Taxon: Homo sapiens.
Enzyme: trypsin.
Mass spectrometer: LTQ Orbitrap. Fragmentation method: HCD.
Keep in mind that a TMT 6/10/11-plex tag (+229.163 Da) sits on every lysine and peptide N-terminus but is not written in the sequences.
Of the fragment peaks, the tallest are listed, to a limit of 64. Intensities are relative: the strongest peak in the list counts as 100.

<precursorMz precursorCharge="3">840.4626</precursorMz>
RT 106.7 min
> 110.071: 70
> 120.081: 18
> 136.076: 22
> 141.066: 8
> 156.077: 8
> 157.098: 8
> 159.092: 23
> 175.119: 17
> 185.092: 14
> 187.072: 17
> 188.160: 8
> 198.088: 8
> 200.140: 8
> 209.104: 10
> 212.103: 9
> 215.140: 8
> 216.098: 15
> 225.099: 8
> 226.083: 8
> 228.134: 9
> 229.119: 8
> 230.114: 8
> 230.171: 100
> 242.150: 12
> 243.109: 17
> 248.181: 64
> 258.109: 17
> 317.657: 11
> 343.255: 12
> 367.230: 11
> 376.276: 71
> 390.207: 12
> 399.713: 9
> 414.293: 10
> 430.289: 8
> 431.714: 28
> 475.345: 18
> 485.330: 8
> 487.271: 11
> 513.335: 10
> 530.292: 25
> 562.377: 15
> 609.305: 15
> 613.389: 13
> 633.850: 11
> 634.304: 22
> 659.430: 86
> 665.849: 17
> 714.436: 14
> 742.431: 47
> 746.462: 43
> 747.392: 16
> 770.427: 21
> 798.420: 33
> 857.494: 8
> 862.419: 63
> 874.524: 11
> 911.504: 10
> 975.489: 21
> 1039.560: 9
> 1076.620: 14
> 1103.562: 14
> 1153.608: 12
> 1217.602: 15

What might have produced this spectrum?
#1 EQM[Oxidation]IDLQNLLTTQSPSVK	99%

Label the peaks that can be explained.
230.171 cleaved tag, 376.276 y1, 475.345 y2, 487.271 b2, 562.377 y3, 634.304 b3, 659.430 y4, 746.462 y5, 747.392 b4, 798.420 b5-CH4SO, 857.494 y6-NH3, 862.419 b5, 874.524 y6, 911.504 b6-CH4SO, 1039.560 b7-CH4SO, 1076.620 y8, 1103.562 b7, 1153.608 b8-CH4SO, 1217.602 b8

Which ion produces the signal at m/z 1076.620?
m/z 1076.620 is due to y8, that is, the last 8 residues (TTQSPSVK), charge 1+.

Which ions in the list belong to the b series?
b2, b3, b4, b5, b7 and b8.